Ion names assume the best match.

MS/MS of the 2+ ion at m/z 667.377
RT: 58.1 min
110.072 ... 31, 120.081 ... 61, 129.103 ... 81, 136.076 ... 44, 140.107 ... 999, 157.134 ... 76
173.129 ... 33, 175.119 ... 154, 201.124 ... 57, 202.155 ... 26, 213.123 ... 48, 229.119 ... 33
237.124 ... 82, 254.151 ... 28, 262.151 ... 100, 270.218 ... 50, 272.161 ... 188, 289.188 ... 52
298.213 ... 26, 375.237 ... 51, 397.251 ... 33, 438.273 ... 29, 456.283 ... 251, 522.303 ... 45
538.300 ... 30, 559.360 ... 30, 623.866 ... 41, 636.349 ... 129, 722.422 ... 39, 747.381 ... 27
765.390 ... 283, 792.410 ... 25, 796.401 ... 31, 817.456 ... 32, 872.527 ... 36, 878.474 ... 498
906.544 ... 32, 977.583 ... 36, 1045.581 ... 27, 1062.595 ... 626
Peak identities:
120.081 → Imm-F
173.129 → internal LS-28
175.119 → y(1)
201.124 → internal LS
254.151 → b(2)-18
262.151 → y(2)
270.218 → internal K[Propionyl]L-28
272.161 → b(2)
298.213 → internal K[Propionyl]L
375.237 → y(3)
438.273 → b(3)-18
456.283 → b(3)
522.303 → y(4)
623.866 → y(9)^2+
636.349 → y(5)
747.381 → y(6)-18
765.390 → y(6)
878.474 → y(7)
1062.595 → y(8)
Best candidate: SK[Propionyl]K[Propionyl]LENFLSR
Confidence: 0.90
Competing matches: none found
Modifications: propionylation on K2 and propionylation on K3 | Chemical formula: C60H100N16O18 | Calculated mass: 1332.7402 Da | Intensity explained: 59% | Bond coverage: 9 of 9 | Protein: Ribosomal RNA processing protein 36 homolog (RRP36, Q96EU6) | Location: 232-241 | Taxon: Homo sapiens | Measured neutral mass: 1332.739 Da | Residues whose order the peaks leave open: none

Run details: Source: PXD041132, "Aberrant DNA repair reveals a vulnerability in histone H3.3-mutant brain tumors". In terms of species, the sample is from Homo sapiens. The sample: strain: U2OS; material: cells (histone gel bands from total extract). Protein cleavage by trypsin. Acquisition: HCD on Q Exactive HF.